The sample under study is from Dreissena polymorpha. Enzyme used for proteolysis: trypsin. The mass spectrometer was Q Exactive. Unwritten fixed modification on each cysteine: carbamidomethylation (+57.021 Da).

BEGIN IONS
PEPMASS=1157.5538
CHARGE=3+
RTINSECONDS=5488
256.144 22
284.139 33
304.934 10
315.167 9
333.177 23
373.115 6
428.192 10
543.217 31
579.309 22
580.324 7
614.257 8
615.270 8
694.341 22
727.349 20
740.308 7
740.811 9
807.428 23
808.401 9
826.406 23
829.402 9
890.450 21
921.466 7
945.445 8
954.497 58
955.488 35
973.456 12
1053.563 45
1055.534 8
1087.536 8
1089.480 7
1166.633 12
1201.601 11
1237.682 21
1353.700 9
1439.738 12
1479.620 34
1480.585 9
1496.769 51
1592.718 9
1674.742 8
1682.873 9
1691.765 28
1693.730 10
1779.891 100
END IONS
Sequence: LNKETNEMECTEIVPWGSDALVFLDFVEGK
P(correct): 0.99
Next best: n/a
Formula: C154H236N36O51S2; Theoretical neutral mass: 3469.6422 Da; Precursor error: -0.7 ppm; Cleavages seen: 16 of 29; Species: Dreissena polymorpha; Order not shown by the fragments: L1-E7, M8-E9, C10-E12, S18-D19, F26-V27, E28-K30
Peak annotations:
  1779.891 y16
  954.497 y8
  1496.769 y14
  1053.563 y9
  1479.620 b12
  284.139 int. PW
  543.217 int. PWGSD
  1691.765 b14
  333.177 y3
  807.428 y7
  579.309 y5
  694.341 y6
  256.144 int. PW-CO
  1237.682 y11
  890.450 y16²⁺
  1166.633 y10
  1439.738 y13
  428.192 int. PWGS
  1682.873 y15
  829.402 b7
  740.811 b12²⁺+i
  315.167 y3-H2O
  1592.718 b13
  614.257 int. PWGSDA
  1674.742 b14-NH3
  740.308 b12²⁺
  1089.480 b9